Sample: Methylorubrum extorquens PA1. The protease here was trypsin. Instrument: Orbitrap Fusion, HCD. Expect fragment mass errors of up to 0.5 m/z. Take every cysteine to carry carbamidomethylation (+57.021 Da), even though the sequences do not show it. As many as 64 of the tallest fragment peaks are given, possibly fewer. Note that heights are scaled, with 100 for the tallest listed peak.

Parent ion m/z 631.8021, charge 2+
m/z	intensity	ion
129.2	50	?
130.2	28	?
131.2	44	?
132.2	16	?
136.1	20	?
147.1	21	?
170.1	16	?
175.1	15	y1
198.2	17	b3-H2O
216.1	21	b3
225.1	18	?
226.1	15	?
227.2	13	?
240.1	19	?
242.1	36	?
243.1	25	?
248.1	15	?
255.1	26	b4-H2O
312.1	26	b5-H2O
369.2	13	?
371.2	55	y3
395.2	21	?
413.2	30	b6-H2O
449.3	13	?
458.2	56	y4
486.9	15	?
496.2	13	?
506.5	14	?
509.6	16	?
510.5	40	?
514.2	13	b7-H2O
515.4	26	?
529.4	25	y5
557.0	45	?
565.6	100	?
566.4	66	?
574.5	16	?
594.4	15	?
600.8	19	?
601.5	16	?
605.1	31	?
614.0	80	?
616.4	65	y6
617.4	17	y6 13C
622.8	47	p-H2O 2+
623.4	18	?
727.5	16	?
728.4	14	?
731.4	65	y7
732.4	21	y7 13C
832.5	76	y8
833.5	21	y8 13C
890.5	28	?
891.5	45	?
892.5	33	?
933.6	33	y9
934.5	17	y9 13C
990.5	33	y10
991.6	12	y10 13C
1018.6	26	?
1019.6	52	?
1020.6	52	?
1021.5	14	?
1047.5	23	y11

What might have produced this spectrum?
GGTGGTTDSASPVR
Confidence: confident

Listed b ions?
b3.